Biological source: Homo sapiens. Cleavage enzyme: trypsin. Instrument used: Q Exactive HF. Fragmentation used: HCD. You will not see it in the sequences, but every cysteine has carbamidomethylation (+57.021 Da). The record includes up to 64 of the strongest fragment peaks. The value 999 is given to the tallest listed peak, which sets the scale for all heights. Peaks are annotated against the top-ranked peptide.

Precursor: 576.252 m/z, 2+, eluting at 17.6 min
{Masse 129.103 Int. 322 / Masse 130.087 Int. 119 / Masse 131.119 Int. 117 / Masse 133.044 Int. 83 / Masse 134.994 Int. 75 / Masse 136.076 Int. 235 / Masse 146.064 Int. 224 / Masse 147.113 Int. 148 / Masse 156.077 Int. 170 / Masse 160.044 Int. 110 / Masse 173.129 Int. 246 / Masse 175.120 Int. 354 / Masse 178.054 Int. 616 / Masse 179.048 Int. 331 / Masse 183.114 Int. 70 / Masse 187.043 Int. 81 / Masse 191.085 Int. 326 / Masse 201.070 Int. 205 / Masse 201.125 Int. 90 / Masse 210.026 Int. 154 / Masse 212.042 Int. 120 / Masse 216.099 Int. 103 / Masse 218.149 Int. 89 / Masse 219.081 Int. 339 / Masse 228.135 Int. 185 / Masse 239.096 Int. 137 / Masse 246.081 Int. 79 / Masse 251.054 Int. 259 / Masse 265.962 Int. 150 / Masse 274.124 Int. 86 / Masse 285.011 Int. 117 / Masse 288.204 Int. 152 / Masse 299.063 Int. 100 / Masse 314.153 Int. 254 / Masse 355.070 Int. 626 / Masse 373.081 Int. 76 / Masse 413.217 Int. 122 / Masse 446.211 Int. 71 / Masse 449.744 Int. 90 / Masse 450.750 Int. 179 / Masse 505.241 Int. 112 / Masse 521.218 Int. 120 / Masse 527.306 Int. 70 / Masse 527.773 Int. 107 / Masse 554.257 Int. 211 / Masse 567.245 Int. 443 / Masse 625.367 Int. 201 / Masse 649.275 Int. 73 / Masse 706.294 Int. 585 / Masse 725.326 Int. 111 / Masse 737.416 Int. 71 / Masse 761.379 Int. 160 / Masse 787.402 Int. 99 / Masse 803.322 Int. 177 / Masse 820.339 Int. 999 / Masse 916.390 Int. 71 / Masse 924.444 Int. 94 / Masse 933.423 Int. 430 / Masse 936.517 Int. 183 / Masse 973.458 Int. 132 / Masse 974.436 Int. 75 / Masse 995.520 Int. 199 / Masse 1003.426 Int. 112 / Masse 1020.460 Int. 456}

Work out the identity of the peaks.
y1 at 179.048 | y4 at 521.218 | y5 at 649.275 | y6 at 706.294 | y7 at 820.339 | y8 at 933.423 | y9 at 1020.460 | b2 at 219.081 | b4 at 446.211 | b7 at 787.402 | b9 at 973.458 | y7-17 at 803.322 | y8-17 at 916.390 | y9-17 at 1003.426 | b2-18 at 201.070 | b3-18 at 314.153 | a2 at 191.085 | precursor-18^2+ at 567.245 | SL-28 internal at 173.129 | SL-18 internal at 183.114 | SL internal at 201.125 | LN internal at 228.135 | LNGQ internal at 413.217 | immonium C(cam) at 133.044

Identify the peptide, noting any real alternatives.
1. MSLNGQRGEC: very high, 99%

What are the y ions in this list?
y1, y4, y5, y6, y7, y8 and y9.

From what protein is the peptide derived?
Insulin-like growth factor-binding protein 2 (IGFBP2, P18065), residues 274 to 283.